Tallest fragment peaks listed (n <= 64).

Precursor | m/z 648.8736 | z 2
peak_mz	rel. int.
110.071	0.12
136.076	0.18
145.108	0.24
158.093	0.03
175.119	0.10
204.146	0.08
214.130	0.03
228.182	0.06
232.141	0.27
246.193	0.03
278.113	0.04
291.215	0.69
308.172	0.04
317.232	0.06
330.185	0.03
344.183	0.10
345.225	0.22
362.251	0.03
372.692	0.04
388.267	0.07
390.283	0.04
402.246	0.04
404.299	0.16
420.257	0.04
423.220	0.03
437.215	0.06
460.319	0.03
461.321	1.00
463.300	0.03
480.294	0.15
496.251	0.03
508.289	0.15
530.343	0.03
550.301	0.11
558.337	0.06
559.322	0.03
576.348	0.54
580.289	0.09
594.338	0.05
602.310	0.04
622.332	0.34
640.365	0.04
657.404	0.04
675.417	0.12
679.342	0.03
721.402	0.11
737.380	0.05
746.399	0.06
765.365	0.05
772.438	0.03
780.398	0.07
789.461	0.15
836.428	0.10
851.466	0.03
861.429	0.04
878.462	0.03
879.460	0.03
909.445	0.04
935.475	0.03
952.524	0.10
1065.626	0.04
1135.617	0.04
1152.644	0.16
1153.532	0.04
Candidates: {"[iTRAQ4plex]-SLYNVREK[iTRAQ4plex]": "weak", "[iTRAQ4plex]-LSYNVREK[iTRAQ4plex]": "very weak"}
The order of two neighbouring residues is in doubt.
Observed mass: 1295.733 Da
What each peak is for the leading candidate: 291.215 y1 +K[iTRAQ4plex], 420.257 y2 +E, 576.348 y3 +R, 675.417 y4 +V, 789.461 y5 +N, 952.524 y6 +Y, 1065.626 y7 +L, 232.141 b1 +[iTRAQ4plex]-S, 345.225 b2 +L, 508.289 b3 +Y, 622.332 b4 +N, 721.402 b5 +V, 402.246 y2-H2O, 558.337 y3-H2O, 559.322 y3-NH3, 657.404 y4-H2O, 772.438 y5-NH3, 204.146 a1, 317.232 a2, 480.294 a3, 594.338 a4, 640.365 p-NH3++, 278.113 int YN, 136.076 immonium Y, 145.108 whole tag

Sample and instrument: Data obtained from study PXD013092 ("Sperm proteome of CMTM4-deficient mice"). Sample species: Mus musculus. Recorded for this sample: material: sperm; itraq mix: Cmtm4 knockout and wild type. Peptides were produced with trypsin as the protease. Data acquired on Q Exactive.